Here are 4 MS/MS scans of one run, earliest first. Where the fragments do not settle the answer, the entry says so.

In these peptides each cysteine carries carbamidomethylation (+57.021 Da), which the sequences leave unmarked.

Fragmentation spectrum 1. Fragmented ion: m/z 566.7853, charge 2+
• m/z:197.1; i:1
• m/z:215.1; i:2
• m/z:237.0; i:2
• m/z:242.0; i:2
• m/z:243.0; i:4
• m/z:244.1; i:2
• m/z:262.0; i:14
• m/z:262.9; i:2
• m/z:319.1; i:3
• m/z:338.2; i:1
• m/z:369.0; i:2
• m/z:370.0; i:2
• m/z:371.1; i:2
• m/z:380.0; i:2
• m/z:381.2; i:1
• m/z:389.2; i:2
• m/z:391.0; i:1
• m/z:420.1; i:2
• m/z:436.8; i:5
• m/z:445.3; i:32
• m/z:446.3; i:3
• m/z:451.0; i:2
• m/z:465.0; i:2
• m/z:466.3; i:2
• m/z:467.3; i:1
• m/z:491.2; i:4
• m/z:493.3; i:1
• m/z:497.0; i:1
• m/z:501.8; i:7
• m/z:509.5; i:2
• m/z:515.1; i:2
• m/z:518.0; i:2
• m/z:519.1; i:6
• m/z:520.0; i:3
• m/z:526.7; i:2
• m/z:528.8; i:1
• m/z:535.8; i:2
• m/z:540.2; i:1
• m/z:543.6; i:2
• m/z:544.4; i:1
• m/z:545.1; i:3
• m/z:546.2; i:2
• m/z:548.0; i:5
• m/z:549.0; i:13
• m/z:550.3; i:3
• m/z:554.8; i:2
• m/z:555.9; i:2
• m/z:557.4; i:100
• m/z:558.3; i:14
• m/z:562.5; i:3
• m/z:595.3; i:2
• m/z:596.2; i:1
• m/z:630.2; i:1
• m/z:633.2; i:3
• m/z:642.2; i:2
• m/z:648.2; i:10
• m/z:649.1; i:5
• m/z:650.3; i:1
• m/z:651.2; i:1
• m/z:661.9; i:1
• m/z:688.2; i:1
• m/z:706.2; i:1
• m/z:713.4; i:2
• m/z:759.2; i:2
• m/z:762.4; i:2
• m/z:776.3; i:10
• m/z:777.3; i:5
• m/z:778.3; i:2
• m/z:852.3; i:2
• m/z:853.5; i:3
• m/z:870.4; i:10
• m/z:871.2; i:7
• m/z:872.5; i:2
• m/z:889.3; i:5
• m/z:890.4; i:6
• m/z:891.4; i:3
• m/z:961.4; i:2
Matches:
  LQ(+0.98)QEAAATGSR 90%
  LQQ(+0.98)EAAATGSR 5%
Chemical formula: C45H77N15O19
Annotation (best match):
- 215.1: a2
- 243.0: b2
- 262.0: y2
- 319.1: y3
- 371.1: b3
- 445.3: y9²⁺
- 491.2: y5
- 545.1: y6-NH3
- 557.4: p-H2O²⁺
- 633.2: y7
- 762.4: y8
- 890.4: y9
- 891.4: y9+i

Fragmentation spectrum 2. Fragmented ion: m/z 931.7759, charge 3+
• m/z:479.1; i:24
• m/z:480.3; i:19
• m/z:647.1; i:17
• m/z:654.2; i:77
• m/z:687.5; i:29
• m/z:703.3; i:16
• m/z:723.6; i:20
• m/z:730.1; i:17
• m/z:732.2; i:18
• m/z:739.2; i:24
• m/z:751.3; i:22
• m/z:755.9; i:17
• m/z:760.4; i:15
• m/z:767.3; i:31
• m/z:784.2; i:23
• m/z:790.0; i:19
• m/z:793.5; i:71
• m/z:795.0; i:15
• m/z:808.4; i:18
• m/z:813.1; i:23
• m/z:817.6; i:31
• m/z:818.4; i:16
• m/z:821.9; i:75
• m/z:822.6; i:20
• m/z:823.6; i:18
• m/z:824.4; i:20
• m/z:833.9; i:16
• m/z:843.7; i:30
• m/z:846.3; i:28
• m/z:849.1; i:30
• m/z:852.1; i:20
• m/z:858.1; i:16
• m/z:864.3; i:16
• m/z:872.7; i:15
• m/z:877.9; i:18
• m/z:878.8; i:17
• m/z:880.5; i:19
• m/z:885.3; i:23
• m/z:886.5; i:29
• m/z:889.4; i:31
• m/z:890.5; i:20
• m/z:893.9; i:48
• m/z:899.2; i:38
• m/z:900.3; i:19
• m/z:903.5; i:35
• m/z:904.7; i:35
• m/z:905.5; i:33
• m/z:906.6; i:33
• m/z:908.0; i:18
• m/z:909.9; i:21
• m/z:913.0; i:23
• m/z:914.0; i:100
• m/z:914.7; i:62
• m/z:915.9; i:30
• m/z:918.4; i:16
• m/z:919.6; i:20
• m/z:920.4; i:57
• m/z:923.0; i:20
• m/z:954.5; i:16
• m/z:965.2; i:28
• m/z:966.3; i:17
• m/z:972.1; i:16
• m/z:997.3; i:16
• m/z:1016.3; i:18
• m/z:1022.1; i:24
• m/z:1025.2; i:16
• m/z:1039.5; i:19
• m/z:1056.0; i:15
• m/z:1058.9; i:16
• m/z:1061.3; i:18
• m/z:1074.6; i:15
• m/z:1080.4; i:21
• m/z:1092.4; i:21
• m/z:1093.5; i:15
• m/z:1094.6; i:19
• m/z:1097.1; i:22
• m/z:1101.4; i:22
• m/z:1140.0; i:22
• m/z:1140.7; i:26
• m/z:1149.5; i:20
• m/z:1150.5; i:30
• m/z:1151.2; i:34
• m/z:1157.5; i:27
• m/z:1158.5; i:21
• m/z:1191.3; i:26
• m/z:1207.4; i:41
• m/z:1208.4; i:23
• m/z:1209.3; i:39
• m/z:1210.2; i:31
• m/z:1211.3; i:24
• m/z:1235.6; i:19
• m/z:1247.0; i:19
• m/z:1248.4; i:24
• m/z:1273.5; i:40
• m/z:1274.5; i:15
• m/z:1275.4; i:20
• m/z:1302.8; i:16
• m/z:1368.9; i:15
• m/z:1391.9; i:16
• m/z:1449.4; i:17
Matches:
  HTGPGILSMANAGPNTNGSQ(+0.98)FFICTAK isolated at M+1 50%
  HTGPGILSMAN(+0.98)AGPNTN(+0.98)GSQFFICTAK 30%
  HTGPGILSMANAGPN(+0.98)TN(+0.98)GSQFFICTAK 5%
  anything else 15%
Annotation (best match):
- 479.1: y4
- 739.2: y6
- 760.4: b16²⁺
- 793.5: y14²⁺
- 817.6: b17²⁺
- 821.9: y15²⁺
- 886.5: y7
- 889.4: b19²⁺
- 914.7: y17²⁺
- 1058.9: y20²⁺
- 1150.5: b12
- 1157.5: b23²⁺
- 1207.4: b13
- 1208.4: b13+i
- 1273.5: y11
- 1274.5: y11+i

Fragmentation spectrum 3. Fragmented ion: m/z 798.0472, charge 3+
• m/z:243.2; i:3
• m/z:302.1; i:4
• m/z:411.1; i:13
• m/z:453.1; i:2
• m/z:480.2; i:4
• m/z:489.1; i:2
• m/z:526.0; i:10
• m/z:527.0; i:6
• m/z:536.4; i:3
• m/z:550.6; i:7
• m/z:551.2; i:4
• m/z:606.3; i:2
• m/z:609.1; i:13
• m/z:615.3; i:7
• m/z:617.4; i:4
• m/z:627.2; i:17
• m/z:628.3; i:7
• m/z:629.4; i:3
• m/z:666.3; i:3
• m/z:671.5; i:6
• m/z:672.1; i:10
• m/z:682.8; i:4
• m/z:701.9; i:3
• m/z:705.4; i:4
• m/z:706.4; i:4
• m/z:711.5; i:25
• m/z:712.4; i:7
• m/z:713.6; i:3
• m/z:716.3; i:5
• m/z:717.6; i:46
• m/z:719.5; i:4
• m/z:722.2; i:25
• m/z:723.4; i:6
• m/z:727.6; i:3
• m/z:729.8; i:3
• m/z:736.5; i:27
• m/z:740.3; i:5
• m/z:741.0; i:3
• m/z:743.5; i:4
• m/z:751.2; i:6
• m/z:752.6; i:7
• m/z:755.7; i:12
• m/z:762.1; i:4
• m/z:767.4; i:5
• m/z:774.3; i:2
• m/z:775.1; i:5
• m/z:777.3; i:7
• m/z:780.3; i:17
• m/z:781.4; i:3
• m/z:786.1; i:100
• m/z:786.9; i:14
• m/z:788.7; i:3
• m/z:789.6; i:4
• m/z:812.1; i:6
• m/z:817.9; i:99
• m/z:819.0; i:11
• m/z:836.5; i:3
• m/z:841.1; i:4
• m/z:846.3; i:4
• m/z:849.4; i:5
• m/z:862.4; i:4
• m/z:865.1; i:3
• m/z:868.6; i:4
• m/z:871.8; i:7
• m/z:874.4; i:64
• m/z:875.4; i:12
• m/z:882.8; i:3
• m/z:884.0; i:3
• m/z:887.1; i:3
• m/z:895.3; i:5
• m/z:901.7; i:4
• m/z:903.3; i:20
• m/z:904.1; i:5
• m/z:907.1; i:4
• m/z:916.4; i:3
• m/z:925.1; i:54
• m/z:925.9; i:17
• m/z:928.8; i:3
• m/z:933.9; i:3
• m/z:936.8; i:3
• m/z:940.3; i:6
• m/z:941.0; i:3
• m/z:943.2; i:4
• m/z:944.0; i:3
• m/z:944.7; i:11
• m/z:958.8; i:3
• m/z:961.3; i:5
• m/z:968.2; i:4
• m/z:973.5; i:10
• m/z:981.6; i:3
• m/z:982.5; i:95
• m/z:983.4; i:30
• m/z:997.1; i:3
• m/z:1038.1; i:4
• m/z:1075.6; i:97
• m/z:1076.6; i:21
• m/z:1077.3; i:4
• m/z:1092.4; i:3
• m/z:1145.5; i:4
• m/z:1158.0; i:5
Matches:
  ELWDTLYQ(+0.98)LETDKFEFGEK 95%
Chemical formula: C111H158N22O37
Annotation:
- 243.2: b2
- 480.2: y4
- 526.0: b8²⁺ or b4-H2O
- 609.1: y5
- 627.2: b5-H2O
- 628.3: b5-H2O+i
- 672.1: y11²⁺
- 717.6: y17³⁺
- 736.5: y12²⁺
- 817.9: y13²⁺
- 874.4: y14²⁺
- 903.3: b7-H2O
- 925.1: y15²⁺
- 973.5: y16-H2O²⁺
- 982.5: y16²⁺
- 1075.6: y17²⁺

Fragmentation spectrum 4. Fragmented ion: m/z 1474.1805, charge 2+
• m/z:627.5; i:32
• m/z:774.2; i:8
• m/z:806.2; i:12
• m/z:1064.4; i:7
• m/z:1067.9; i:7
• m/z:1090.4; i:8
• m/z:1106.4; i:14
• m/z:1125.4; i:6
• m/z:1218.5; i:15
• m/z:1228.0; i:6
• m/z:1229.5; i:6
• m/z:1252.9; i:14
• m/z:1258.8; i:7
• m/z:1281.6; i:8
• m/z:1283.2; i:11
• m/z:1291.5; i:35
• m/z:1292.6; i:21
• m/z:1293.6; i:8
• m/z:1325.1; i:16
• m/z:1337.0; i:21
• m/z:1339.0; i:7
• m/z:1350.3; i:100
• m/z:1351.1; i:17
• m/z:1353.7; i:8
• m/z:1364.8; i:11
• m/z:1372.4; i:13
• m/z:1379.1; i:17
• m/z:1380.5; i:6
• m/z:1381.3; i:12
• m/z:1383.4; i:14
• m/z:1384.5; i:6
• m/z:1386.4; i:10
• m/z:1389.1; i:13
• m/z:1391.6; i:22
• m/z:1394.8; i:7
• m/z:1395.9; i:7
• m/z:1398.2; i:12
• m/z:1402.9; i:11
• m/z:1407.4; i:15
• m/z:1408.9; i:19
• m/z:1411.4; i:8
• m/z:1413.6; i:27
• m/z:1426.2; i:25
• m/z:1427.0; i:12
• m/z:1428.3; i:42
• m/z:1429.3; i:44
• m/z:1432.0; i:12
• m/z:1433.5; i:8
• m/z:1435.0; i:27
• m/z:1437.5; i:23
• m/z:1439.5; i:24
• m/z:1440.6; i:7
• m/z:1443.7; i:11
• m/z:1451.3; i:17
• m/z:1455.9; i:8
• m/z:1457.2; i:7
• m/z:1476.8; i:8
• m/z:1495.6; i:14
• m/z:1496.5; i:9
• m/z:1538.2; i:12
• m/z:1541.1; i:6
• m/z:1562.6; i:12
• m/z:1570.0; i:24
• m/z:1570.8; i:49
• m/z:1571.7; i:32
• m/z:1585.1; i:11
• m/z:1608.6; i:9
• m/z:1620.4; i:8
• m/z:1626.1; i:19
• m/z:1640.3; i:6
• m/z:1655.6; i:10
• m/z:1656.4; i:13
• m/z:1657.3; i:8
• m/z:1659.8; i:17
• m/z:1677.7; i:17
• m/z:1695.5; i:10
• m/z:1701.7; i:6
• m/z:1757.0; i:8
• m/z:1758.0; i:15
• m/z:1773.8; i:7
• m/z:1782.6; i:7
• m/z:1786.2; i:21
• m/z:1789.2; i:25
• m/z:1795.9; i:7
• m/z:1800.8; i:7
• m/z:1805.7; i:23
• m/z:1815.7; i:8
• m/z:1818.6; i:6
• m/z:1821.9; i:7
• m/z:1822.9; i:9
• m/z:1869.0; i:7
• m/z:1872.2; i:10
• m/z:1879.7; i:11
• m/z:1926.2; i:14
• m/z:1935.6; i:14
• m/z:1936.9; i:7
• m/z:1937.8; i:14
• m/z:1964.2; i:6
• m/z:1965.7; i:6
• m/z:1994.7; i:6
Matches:
  VGNIEYFGMGGYYGFPLQ(+0.98)YYPYYGK 65%
  VGNIEYFGMGGYYGFPLQYYPYYGK isolated at M+1 10%
  anything else 25%
Annotation (best match):
- 627.5: y5
- 806.2: b7-NH3
- 1064.4: y8-H2O
- 1125.4: b11
- 1339.0: y22²⁺
- 1433.5: b13-H2O
- 1439.5: y11
- 1440.6: y11+i
- 1655.6: b15
- 1659.8: y13
- 1805.7: y14-NH3
- 1822.9: y14
- 1879.7: y15
- 1936.9: y16
- 1994.7: b18

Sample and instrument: Digestion was done with trypsin. Precursor fragmentation: CID. Low-resolution MS/MS; allow 0.5 m/z on fragment masses.